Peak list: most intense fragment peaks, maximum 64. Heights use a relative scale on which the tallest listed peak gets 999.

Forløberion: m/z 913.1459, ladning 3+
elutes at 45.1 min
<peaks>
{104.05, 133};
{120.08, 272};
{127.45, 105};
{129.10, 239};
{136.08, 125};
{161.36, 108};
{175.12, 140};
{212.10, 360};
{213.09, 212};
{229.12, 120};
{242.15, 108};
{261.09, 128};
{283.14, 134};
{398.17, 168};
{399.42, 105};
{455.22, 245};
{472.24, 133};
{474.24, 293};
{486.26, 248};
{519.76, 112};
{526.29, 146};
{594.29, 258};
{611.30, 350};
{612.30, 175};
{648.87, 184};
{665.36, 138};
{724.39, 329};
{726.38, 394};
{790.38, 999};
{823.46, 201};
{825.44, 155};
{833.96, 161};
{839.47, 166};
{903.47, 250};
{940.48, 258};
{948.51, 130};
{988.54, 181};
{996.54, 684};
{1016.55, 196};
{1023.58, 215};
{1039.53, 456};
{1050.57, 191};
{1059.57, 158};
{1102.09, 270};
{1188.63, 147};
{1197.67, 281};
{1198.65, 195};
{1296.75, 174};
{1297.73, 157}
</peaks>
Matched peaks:
  790.38 y6
  1039.53 b10
  726.38 y6-CH4SO
  940.48 b9
  903.47 y7
  486.26 b5
  1016.55 y8
  612.30 internal PGQDLT
  398.17 internal PGQD
  825.44 b8
  1188.63 y10
  175.12 y1
  283.14 internal PGQ
  104.05 Imm-M
Best hit: TGVDLPELDVPGQDLTALLPEEM[Oxidation]LR
Reliability: very likely
Competing matches: -
Modifications: oxidation on M23
Mass error: +9.7 ppm
Share of listed intensity explained: 35%
Source protein: Probable glycine dehydrogenase (decarboxylating) subunit 2 (gcvPB, A0A8S0X104)
Location: 17-41
Species: Acididesulfobacillus acetoxydans
Neutral mass: 2736.416 Da
Order taken from the database: T1-L5, P6-L8, P11-L15, T16-A17, P20-L24
Likely also present: MENANEKNTNGENPNPDLEQIVFNLVLHGGNAR, charge 4, m/z 912.94; its peaks: b2 261.09, y5 474.24, y6 611.30, y7 724.39, y8 823.46

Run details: The sample material stems from Acididesulfobacillus acetoxydans. Sample details: strain: DSM 29876; material: cells; medium: anoxic basal medium with glycerol and yeast extract; time: mid-exponential phase; treatment: nitrate as electron acceptor (20 mM nitrate). The enzyme used for digestion was trypsin. Run on Orbitrap Exploris 480, fragmented with HCD.